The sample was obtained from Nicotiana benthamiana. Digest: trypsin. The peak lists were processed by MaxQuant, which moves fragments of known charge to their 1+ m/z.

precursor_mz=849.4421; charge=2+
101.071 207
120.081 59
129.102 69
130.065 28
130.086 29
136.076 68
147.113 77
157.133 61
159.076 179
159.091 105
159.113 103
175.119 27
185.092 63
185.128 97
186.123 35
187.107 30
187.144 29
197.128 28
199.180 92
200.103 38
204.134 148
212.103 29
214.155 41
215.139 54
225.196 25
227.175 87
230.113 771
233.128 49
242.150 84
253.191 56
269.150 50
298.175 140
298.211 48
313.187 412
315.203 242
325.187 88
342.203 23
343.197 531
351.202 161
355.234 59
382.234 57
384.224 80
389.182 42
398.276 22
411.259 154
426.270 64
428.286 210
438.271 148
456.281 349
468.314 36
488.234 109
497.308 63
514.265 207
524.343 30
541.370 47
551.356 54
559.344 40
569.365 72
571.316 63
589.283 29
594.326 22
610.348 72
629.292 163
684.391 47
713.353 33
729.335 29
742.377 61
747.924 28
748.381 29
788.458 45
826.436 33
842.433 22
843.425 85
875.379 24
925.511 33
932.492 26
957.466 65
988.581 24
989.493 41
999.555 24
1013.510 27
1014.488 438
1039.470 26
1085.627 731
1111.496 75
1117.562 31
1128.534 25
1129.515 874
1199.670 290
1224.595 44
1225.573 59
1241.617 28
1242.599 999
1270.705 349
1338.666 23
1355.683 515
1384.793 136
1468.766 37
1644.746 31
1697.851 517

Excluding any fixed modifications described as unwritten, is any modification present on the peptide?
Modified: yes (deamidation on N12).

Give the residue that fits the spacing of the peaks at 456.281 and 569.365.
Gap of 113.084 observed, consistent with residue mass 113.084 for leucine or isoleucine (L/I).

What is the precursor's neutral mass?
Using (m/z − 1.00728) × 2, the mass is 1696.870 Da.

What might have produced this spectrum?
TGALLLDGNTLN(+0.98)YFGK - 99%

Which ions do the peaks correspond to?
mz,ion
147.113,y1 +K
204.134,y2 +G
351.202,y3 +F
514.265,y4 +Y
629.292,y5 +N(+0.98)
742.377,y6 +L
843.425,y7 +T
957.466,y8 +N
1014.488,y9 +G
1129.515,y10 +D
1242.599,y11 +L
1355.683,y12 +L
1468.766,y13 +L
159.076,b2 +TG
230.113,b3 +A
343.197,b4 +L
456.281,b5 +L
569.365,b6 +L
684.391,b7 +D
129.102,y1-H2O
130.086,y1-NH3
186.123,y2-H2O
187.107,y2-NH3
1111.496,y10-H2O
1224.595,y11-H2O
1225.573,y11-NH3
1338.666,y12-NH3
212.103,b3-H2O
325.187,b4-H2O
438.271,b5-H2O
551.356,b6-H2O
315.203,a4
428.286,a5
541.370,a6
157.133,internal AL-CO
185.128,internal AL
187.144,internal TL-CO
197.128,internal TL-H2O
199.180,internal LL-CO
215.139,internal TL
227.175,internal LL
242.150,internal GAL
298.211,internal ALL
342.203,internal LLD
355.234,internal GALL
120.081,imm F
136.076,imm Y

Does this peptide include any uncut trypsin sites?
Count: 0.

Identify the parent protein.
Chlorophyll a-b binding protein, chloroplastic (LOC104230300, A0A1U7WVM1, Nicotiana sylvestris), residues 155 to 170; the same sequence is also encoded elsewhere (other genes: 1).

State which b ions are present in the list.
b2, b3, b4, b5, b6 and b7.